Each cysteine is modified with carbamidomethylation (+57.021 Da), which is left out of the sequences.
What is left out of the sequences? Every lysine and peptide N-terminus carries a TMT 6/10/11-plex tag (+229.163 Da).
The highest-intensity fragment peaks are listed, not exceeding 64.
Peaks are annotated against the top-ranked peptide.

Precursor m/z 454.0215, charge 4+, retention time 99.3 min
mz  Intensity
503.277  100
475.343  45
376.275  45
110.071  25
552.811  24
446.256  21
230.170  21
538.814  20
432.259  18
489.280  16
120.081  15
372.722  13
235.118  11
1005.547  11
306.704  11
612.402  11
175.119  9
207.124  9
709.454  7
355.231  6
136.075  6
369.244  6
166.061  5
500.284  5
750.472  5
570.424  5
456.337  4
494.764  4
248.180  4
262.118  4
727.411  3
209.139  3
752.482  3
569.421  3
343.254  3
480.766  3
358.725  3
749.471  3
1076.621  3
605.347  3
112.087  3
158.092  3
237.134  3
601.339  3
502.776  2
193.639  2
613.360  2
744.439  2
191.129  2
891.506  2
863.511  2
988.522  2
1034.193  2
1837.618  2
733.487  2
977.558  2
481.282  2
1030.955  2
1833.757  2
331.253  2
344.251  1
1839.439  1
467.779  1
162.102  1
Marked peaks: b6++ at 503.277, y2 at 475.343, y1 at 376.275, imm H at 110.071, b7++ at 552.811, b5++ at 446.256, intact tag at 230.170, imm F at 120.081, b4++ at 372.722, internal PH at 235.118, b6 at 1005.547, y3++ at 306.704, y3 at 612.402, internal PH-CO at 207.124, y4 at 709.454, y4++ at 355.231, b2-NH3 at 500.284, b6-NH3++ at 494.764, internal NF at 262.118, b4-NH3 at 727.411, internal HV-CO at 209.139, imm R-NH3 at 112.087, internal HV at 237.134, b8++ at 601.339, b1++ at 193.639, b4 at 744.439, b5 at 891.506, a5 at 863.511, b6-NH3 at 988.522, a6 at 977.558
Peptide: RMLNFNVPHVK, 0.99
Modified residues: only the fixed ones; Calculated monoisotopic mass: 1812.0598 Da; Precursor error: -1.6 ppm; Share of listed intensity explained: 74%; Species: Mus musculus; Measured neutral mass: 1812.057 Da; Order taken from the database: M2-N4

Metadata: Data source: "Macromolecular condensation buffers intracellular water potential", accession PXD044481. Sample source (organism): Mus musculus. The sample: material: primary lung fibroblasts; tmt channels: control, hypoosmotic, hyperosmotic, low temperature, high temperature (duplicates) mixed in one run. enzyme=trypsin. The spectra come from Q Exactive, and fragmentation was by HCD.